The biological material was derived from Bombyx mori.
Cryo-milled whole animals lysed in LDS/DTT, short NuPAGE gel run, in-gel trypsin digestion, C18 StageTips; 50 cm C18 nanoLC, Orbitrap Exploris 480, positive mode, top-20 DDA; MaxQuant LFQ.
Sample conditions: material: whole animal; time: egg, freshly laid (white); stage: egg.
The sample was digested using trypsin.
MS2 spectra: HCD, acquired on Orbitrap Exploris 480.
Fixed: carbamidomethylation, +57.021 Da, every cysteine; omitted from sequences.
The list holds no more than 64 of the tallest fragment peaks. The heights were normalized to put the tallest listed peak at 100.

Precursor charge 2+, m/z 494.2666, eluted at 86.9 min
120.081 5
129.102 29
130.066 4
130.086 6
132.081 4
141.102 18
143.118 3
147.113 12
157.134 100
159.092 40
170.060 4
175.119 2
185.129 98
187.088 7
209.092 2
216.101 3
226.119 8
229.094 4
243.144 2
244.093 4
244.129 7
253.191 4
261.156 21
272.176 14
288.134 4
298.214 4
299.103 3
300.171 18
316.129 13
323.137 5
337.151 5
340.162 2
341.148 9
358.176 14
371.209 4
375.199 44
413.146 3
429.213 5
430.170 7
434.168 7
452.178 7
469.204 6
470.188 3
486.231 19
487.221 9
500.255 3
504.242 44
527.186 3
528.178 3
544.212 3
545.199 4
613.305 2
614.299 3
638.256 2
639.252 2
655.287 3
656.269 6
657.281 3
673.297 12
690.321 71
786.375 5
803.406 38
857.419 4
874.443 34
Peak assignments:
mz,ion
147.113,y1
261.156,y2
375.199,y3
504.242,y4
690.321,y5
803.406,y6
874.443,y7
185.129,b2
298.214,b3
129.102,y1-H2O
130.086,y1-NH3
243.144,y2-H2O
244.129,y2-NH3
358.176,y3-NH3
486.231,y4-H2O
673.297,y5-NH3
337.151,y5-NH3²⁺
786.375,y6-NH3
857.419,y7-NH3
429.213,y7-NH3²⁺
157.134,a2
229.094,int. NN
244.093,int. EN
272.176,int. LW-CO
288.134,int. WE-CO
300.171,int. LW
316.129,int. WE
371.209,int. ALW
430.170,int. WEN
500.255,int. ALWE
544.212,int. WENN
159.092,W immonium
First choice: IALWENNK (99%)
Modifications: none; Bonds covered: 7 of 7; Peptide ends: one end was not made by the enzyme